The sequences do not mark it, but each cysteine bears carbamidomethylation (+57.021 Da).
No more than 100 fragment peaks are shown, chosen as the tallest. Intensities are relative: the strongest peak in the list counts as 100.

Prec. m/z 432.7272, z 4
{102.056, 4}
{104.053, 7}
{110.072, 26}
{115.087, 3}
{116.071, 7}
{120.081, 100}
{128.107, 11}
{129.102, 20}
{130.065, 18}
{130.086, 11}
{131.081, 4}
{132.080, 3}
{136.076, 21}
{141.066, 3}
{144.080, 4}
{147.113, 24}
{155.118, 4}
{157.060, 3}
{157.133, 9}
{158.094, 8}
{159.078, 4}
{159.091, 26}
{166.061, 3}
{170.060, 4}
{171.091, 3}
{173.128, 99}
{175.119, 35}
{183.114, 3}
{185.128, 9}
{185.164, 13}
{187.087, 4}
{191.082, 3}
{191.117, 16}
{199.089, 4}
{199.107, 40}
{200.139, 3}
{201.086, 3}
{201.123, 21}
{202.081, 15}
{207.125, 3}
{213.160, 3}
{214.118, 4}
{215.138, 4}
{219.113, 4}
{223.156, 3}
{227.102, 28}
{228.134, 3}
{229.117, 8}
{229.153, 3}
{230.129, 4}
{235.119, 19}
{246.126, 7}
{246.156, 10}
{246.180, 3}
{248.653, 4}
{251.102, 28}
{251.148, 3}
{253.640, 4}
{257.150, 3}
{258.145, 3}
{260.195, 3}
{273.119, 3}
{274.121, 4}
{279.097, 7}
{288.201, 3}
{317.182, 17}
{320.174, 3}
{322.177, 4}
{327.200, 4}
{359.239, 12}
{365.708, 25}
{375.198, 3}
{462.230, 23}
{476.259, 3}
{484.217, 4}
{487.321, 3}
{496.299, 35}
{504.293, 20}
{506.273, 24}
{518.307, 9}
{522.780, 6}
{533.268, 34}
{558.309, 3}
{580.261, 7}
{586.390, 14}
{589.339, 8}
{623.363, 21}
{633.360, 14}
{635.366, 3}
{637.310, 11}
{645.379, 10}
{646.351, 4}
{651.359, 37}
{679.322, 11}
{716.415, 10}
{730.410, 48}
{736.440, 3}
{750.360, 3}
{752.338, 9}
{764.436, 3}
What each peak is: a(2) = 173.128, y(6) = 730.410, y(1) = 175.119, y(4) = 496.299, Imm-W = 159.091, Imm-H = 110.072, y(6)++ = 365.708, b(2) = 201.123, y(5)++ = 317.182, y(5) = 633.360, y(3) = 359.239, y(2) = 246.156, y(1)-NH3 = 158.094, y(4)++ = 248.653, int(PEWA) = 484.217, Imm-E = 102.056, y(10)++ = 558.309, int(ASN) = 273.119, b(2)-H2O = 183.114
First choice: SIPEWASNLPHHIAR (very high)
Mods: none; Molecular formula: C78H118N24O21; Monoisotopic mass: 1726.8903 Da; Matched intensity: 33%; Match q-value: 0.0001; Protein's organism: Neurospora crassa

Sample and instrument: The sample was obtained from Neurospora crassa. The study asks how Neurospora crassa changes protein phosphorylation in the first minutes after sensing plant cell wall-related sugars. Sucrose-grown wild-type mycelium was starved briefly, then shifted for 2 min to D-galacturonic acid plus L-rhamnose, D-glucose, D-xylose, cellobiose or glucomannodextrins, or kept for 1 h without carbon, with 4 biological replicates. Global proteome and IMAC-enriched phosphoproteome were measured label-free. Recorded for this sample: strain: FGSC 2489; genotype: wild type; medium: Vogel's salts, pre-grown on 2% sucrose; treatment: glucomannodextrins; dose: 2 mM; time: 2 minute. For digestion, trypsin was used. Spectrometer: Q Exactive.